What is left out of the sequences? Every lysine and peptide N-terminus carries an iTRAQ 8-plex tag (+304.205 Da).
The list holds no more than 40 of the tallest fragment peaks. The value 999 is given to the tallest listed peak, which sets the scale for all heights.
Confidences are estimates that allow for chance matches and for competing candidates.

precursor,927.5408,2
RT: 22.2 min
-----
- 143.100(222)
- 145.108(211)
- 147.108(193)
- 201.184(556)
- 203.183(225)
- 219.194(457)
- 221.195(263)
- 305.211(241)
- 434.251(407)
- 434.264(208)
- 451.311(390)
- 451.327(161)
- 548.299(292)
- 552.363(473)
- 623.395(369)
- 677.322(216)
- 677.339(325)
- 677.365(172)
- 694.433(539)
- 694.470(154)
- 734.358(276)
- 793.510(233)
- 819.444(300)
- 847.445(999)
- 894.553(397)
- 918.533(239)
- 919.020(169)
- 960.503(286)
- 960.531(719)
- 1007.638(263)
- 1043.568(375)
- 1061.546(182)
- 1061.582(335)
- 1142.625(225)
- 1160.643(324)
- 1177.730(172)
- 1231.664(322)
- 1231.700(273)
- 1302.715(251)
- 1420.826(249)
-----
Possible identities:
* ENEGLITVAATK: high
Molecular formula: C67[13C]14H140N20[15N]2O26 | Mass error: -2.6 ppm | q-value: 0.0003 | Protein: NDP-sugar synthase (TEU_08870, A0A097QVD8) | Residues: 124-135
Assignments: 305.211 (whole tag) | 434.251 (b1) | 451.311 (y1) | 548.299 (b2) | 552.363 (y2) | 623.395 (y3) | 677.339 (b3) | 694.433 (y4) | 734.358 (b4) | 793.510 (y5) | 819.444 (a5) | 847.445 (b5) | 894.553 (y6) | 918.533 (prec-H2O(2+)) | 919.020 (prec-NH3(2+)) | 960.531 (b6) | 1007.638 (y7) | 1043.568 (b7-H2O) | 1061.582 (b7) | 1142.625 (b8-H2O) | 1160.643 (b8) | 1177.730 (y9) | 1231.700 (b9) | 1302.715 (b10) | 1420.826 (y11)

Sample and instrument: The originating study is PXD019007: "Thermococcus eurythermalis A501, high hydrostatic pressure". The origin of the sample is Thermococcus eurythermalis. Cells lysed in urea/thiourea/CHAPS, reduced, alkylated, acetone precipitated, trypsin digested, 8-plex iTRAQ labelled, pooled, SCX fractionated into 20 fractions; nano-LC C18 35 min gradient, TripleTOF 5600 IDA. Sample details: strain: A501; material: cells; medium: Thermococcales rich medium; genome: CP008887-CP008888. Protein cleavage by trypsin. Spectra from TripleTOF 5600.